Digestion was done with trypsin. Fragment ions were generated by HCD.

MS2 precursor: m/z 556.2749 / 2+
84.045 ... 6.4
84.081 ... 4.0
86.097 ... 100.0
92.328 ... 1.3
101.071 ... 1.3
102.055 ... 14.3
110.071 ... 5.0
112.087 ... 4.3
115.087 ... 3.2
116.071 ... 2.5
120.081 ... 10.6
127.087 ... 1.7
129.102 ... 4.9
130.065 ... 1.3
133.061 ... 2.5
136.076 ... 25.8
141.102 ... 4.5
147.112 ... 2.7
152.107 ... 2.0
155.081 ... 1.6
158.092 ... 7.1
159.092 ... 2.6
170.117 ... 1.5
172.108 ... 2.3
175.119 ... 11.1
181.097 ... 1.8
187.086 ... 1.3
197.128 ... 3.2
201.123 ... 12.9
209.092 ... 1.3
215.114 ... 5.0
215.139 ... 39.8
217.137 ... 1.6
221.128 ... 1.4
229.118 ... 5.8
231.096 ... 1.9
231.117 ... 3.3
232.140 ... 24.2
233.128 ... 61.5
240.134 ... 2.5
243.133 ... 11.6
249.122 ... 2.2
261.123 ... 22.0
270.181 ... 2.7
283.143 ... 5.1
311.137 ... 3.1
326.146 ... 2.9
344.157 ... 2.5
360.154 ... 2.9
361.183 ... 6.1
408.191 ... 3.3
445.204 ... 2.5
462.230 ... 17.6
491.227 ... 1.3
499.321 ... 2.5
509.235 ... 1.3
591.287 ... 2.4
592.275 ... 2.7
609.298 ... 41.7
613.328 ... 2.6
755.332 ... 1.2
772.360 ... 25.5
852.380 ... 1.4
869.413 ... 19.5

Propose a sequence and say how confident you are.
LEPYFTEGR
Certainty: 0.99

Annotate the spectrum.
y1 +R 175.119; y2 +G 232.140; y3 +E 361.183; y4 +T 462.230; y5 +F 609.298; y6 +Y 772.360; y7 +P 869.413; b2 +LE 243.133; y1-NH3 158.092; y2-NH3 215.114; y3-NH3 344.157; y4-NH3 445.204; y5-H2O 591.287; y5-NH3 592.275; y6-NH3 755.332; y7-NH3 852.380; a2 215.139; internal FT-CO 221.128; internal TE 231.096; internal PY-CO 233.128; internal FT 249.122; internal PY 261.123; internal YF-CO 283.143; internal YF 311.137; internal PYF 408.191; internal PYFT 509.235; imm. E-H2O 84.045; imm. L/I 86.097; imm. E 102.055; imm. R-NH3 112.087; imm. F 120.081; imm. Y 136.076

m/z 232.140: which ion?
m/z: 232.140 | Ion: y2 | Description: the last 2 residues (GR), charge 1+